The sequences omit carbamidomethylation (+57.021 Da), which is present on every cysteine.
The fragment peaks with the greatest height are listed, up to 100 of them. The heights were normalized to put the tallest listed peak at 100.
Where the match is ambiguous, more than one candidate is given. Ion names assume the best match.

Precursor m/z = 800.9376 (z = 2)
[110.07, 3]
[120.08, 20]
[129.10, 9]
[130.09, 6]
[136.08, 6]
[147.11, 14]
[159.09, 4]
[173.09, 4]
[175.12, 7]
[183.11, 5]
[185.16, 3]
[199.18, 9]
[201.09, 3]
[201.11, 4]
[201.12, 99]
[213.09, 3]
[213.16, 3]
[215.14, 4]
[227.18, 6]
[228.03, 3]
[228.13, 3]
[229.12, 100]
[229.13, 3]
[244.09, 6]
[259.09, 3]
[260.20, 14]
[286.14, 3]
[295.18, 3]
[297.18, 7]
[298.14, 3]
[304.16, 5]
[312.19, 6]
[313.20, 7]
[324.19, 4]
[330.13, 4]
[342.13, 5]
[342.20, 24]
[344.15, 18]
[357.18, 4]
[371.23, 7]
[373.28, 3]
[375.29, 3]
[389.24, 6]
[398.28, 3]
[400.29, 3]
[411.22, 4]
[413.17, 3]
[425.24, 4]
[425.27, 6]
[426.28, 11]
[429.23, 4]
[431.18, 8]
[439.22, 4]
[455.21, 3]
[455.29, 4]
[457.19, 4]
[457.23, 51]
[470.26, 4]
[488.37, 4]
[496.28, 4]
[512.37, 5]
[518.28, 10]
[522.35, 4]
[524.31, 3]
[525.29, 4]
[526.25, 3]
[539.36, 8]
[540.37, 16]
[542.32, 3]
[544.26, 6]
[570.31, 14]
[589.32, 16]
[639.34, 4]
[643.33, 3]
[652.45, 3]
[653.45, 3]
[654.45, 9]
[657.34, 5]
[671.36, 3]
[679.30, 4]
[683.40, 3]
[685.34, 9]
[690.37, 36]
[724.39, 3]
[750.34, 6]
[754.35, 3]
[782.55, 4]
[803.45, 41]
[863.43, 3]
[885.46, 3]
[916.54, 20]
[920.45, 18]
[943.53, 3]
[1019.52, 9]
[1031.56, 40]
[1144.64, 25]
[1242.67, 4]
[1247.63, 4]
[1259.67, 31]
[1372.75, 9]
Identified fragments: 129.10 [y1-18], 130.09 [y1-17], 147.11 [y1], 173.09 [int(TA)], 199.18 [int(LL-28)], 201.09 [int(AE)], 201.12 [a2], 215.14 [int(LT)], 227.18 [int(LL)], 229.12 [b2], 259.09 [int(EE)], 260.20 [y2], 324.19 [b3-18], 330.13 [int(AEE)], 342.20 [b3], 344.15 [int(DLD)], 371.23 [y3-18], 389.24 [y3], 429.23 [a4], 431.18 [int(TAEE)], 439.22 [b4-18], 455.29 [int(LLDL)], 457.23 [b4], 518.28 [y4], 542.32 [a5], 570.31 [b5], 589.32 [y5], 657.34 [a6], 685.34 [b6], 690.37 [y6], 803.45 [y7], 916.54 [y8], 1031.56 [y9], 1144.64 [y10], 1259.67 [y11], 1372.75 [y12]
Top hit: DLLDLDILTAEEIK
Estimated probability: 0.99
Modified residues: none
Chemical formula: C71H121N15O26
Error: -0.0 ppm
Matched intensity: 68%
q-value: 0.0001
Protein: Aspartate carbamoyltransferase (pyrB, A0A857DL64)
Location: 7-20
Species: Dehalobacter restrictus
Measured neutral mass: 1599.861 Da
Residues the ladder does not order: D1-L2

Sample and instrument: The sample is from Dehalobacter restrictus. Peptides were generated by digestion with trypsin. These are HCD spectra acquired on Orbitrap Exploris 480.